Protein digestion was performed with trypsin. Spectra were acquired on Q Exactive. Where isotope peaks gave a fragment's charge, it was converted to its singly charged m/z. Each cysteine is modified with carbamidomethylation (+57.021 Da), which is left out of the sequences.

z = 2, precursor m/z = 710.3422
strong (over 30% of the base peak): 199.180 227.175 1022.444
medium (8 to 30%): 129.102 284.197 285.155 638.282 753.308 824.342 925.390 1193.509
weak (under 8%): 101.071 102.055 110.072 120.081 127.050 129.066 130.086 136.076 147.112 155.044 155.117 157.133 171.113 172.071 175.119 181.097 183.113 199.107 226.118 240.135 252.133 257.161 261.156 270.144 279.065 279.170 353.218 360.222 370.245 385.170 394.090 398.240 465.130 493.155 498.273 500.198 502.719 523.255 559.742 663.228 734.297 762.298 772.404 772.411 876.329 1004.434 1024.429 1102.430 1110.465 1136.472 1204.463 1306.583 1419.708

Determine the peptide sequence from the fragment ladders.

The neutral mass is 1418.670 Da for the 2+ precursor at m/z 710.3422.

Take water plus a proton (19.018) as the start and read the y series from the C-terminus:
y1 147.112: +128.094 = K
y2 261.156: +114.044 = N
y3 360.222: +99.066 = V
y4 523.255: +163.033 = M(+31.99)
y5 638.282: +115.027 = D
y6 753.308: +115.026 = D
y7 824.342: +71.034 = A
y8 925.390: +101.048 = T
y9 1022.444: +97.054 = P
y11 1193.509: +171.065 = maybe G + N; order not shown
y12 1306.583: +113.074 = L/I
Final y -> MH+: 113.09 = L/I

b ladder as read from the N-terminus, with a proton (1.007) as the base:
b2 227.175: +226.168 = maybe L/I + L/I
b3 284.197: +57.022 = G
b4 398.240: +114.043 = N

The assignment is ILGNPTADDM[Dioxidation]VNK, and calculation gives its mass as 1418.671 Da. Telling L from I takes more than these masses.

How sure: highly likely
Labelled peaks: y1 147.112, y2 261.156, y3 360.222, y4 523.255, y5 638.282, y6 753.308, y7 824.342, y8 925.390, y9 1022.444, y11 1193.509, y12 1306.583, b2 227.175, b3 284.197, b4 398.240, y1-H2O 129.102, y1-NH3 130.086, y9-H2O 1004.434, y9-H2O 2+ 502.719, y10-H2O 2+ 559.742, a2 199.180, a4 370.245, internal LG 171.113, internal GN 172.071, internal PT-H2O 181.097, internal PT 199.107, internal PTA-H2O 252.133, internal PTA 270.144, internal DM[Dioxidation] 279.065, internal LGN 285.155, internal PTAD 385.170, internal DDM[Dioxidation] 394.090, internal ADDM[Dioxidation] 465.130, internal DDM[Dioxidation]V 493.155, internal PTADD 500.198, internal PTADDM[Dioxidation] 663.228